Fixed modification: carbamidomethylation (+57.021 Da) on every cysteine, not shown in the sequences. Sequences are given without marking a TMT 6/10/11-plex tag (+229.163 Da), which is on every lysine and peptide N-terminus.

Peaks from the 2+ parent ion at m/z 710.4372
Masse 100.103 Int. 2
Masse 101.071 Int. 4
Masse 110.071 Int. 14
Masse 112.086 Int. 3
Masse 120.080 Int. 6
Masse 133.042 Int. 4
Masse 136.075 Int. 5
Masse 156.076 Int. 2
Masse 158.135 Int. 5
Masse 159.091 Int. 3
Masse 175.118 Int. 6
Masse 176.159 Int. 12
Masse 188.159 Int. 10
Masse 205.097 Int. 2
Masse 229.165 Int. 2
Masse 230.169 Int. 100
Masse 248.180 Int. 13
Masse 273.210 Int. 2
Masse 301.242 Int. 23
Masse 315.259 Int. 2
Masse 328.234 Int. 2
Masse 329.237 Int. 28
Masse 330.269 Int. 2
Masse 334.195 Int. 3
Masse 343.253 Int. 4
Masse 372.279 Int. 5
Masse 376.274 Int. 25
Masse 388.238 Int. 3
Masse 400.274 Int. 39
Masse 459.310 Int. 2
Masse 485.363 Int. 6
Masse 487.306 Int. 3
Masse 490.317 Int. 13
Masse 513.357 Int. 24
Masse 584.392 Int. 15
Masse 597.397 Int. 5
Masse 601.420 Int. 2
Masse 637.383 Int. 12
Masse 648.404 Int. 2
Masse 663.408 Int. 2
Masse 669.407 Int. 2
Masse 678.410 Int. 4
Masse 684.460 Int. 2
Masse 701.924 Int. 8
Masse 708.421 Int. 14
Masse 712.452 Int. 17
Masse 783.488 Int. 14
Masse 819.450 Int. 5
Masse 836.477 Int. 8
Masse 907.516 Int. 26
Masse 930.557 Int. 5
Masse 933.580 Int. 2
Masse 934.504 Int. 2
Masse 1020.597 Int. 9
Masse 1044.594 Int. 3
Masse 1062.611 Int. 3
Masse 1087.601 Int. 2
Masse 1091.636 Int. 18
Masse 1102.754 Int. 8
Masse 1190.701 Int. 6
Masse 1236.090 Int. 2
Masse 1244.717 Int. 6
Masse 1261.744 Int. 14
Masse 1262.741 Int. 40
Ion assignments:
* 376.274 = y1
* 490.317 = y2
* 637.383 = y3
* 708.421 = y4
* 836.477 = y5
* 907.516 = y6
* 1020.597 = y7
* 1091.636 = y8
* 329.237 = b1
* 400.274 = b2
* 513.357 = b3
* 584.392 = b4
* 712.452 = b5
* 783.488 = b6
* 930.557 = b7
* 1044.594 = b8
* 819.450 = y5-NH3
* 301.242 = a1
* 372.279 = a2
* 485.363 = a3
* 684.460 = a5
* 701.924 = prec-NH3++
* 101.071 = imm. Q
* 120.080 = imm. F
* 230.169 = tag ion
ID: VAIAQAFNK
Confidence in the match: 99%
Modifications: only the fixed ones
Bond coverage: 8 of 8
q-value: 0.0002
Protein: Urocanate hydratase (NEMVEDRAFT_v1g239590, A7RNH9)
Residues: 520-528
Taxon: Nematostella vectensis
Neutral mass: 1418.860 Da

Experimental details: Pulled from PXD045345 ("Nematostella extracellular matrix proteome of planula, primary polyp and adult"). Organism: Nematostella vectensis. The sample: material: decellularized mesoglea (extracellular matrix). Proteolysis: trypsin. The measurements were made on Q Exactive.